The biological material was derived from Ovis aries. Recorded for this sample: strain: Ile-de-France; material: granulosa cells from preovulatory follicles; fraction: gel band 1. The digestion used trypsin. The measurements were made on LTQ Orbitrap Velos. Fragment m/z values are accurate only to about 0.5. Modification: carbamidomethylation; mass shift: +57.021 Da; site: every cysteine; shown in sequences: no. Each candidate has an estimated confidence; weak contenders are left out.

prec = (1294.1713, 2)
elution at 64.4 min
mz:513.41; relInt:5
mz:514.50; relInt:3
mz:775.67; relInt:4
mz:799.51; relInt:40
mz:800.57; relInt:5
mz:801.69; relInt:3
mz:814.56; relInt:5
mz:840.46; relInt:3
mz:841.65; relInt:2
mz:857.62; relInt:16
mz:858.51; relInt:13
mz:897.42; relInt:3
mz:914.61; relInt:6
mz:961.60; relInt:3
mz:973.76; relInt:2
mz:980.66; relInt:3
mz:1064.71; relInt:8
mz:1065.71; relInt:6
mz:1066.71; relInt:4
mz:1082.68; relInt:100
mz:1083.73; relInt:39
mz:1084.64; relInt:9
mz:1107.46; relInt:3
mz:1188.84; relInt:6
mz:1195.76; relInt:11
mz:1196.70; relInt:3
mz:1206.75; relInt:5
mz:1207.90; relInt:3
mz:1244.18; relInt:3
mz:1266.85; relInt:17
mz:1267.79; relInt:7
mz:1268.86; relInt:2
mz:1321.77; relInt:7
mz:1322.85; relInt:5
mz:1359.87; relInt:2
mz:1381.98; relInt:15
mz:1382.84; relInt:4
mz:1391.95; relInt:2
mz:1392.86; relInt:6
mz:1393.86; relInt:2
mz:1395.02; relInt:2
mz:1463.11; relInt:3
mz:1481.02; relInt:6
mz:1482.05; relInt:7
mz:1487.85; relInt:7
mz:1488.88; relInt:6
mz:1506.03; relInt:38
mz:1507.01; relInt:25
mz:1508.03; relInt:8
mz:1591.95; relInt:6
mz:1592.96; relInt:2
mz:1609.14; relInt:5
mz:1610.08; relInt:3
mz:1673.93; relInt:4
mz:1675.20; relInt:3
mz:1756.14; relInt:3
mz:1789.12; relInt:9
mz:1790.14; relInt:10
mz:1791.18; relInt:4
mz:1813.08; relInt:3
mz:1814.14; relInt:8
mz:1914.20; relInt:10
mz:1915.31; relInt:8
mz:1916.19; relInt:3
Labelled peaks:
y4	513.41
y7	799.51
y8	914.61
y10	1082.68
y11	1195.76
y12	1266.85
y13	1381.98
y14	1481.02
y15	1609.14
y16	1756.14
y17	1813.08
y18	1914.20
b7	775.67
b11	1206.75
b12	1321.77
b13	1392.86
b14	1506.03
b16	1673.93
b17	1789.12
y15-NH3	1591.95
b8-H2O	814.56
b9-H2O	961.60
b11-H2O	1188.84
b14-H2O	1487.85
y7 isotope	800.57
y10 isotope	1083.73
y11 isotope	1196.70
b11 isotope	1207.90
y12 isotope	1267.79
b12 isotope	1322.85
y13 isotope	1382.84
b13 isotope	1393.86
b14 isotope	1507.01
y15-NH3 isotope	1592.96
y15 isotope	1610.08
b17 isotope	1790.14
y18 isotope	1915.31
Putative peptide: TKTETITGFQVDAIPAN[+0.9840]GQTPIQR (0.98)
Theoretical neutral mass: 2586.3289 Da
Mass error: -0.3 ppm
Matched intensity: 77%
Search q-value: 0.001